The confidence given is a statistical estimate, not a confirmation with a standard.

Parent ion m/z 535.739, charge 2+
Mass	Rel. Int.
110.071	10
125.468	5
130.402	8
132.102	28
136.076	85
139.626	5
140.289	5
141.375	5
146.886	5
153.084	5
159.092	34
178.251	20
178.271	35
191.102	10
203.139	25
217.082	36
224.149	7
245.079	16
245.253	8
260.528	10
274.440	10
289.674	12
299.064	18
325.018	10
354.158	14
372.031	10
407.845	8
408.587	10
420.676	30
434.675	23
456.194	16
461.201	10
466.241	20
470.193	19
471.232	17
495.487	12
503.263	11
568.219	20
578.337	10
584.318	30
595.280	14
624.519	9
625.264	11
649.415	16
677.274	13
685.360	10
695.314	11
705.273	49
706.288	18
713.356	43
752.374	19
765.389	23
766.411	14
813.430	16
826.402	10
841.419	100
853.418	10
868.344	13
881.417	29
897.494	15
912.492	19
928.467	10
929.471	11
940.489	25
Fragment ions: y1 +L at 132.102, y2 +A at 203.139, y4 +HY at 503.263, y6 +WH at 826.402, b2 +DE at 245.079, b4 +WH at 568.219, b5 +H at 705.273, b6 +Y at 868.344, b6++ at 434.675, b7++ +A at 470.193, a2 at 217.082, H immonium at 110.071, Y immonium at 136.076, W immonium at 159.092
Candidate peptides:
  DEWHHYAL [secure, 99%]
Modifications: none
Calculated monoisotopic mass: 1069.4617 Da
Backbone bonds with an ion: 5 of 7
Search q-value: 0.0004
Protein: Calsyntenin-3 (CLSTN3, Q9BQT9)
Residues: 445-452
Species: Homo sapiens
Residues whose order the peaks leave open: D1-E2, W3-H4

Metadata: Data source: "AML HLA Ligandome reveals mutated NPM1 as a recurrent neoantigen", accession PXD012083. Organism of origin: Homo sapiens. Sample conditions: clinical group: acute myeloid leukemia; extract: HLA-bound peptides (immunoprecipitation). Keep in mind that nobody digested this sample with a protease before measuring it. These are HCD spectra.